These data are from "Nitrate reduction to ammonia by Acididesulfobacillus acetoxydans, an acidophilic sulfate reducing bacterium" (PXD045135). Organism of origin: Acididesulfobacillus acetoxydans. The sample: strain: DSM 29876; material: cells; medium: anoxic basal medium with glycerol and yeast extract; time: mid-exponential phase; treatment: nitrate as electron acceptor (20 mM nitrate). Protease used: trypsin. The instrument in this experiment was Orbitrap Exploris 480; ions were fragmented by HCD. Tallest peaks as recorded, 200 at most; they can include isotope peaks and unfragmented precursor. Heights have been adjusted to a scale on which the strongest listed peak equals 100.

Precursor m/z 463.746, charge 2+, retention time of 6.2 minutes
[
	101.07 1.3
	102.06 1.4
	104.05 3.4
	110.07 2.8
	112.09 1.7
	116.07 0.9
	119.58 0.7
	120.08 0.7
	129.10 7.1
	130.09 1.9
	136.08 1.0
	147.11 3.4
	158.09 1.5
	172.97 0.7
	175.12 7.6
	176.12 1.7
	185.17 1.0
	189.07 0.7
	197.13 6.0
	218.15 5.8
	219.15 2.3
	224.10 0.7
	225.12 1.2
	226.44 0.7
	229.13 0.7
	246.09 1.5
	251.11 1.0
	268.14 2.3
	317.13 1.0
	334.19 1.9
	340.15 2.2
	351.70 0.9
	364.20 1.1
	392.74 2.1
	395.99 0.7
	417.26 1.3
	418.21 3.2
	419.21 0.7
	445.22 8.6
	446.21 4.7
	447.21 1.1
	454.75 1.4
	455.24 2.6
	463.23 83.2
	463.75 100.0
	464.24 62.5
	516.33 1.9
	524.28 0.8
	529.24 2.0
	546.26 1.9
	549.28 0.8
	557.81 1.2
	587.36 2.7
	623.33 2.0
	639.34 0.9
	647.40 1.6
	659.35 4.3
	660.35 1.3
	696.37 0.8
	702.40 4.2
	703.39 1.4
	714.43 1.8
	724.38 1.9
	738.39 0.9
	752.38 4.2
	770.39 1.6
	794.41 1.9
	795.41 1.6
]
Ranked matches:
1) [Gln->pyro-Glu]-QRLQGGER, probability 99%
Mods: cyclisation to pyroglutamate on the N-terminus | Elemental formula: C37H63N15O13 | Calculated monoisotopic mass: 925.4730 Da | Protein's organism: Acididesulfobacillus acetoxydans | Stretches of unproven order: Q1-R2
Peak assignments: y1+ (175.12), y4+ (418.21), y5+ (546.26), y6+ (659.35), b2+ (268.14), b6+ (623.33), b7+ (752.38), y1-NH3+ (158.09), y5-NH3+ (529.24), b2-NH3+ (251.11), b3-NH3+ (364.20), b5-NH3+ (549.28), a7+ (724.38), parent-NH3++ (455.24), parent++ (463.75), immonium Q (101.07), immonium E (102.06), immonium R-NH3 (112.09), y1+ isotope (176.12), y4+ isotope (419.21), y6+ isotope (660.35)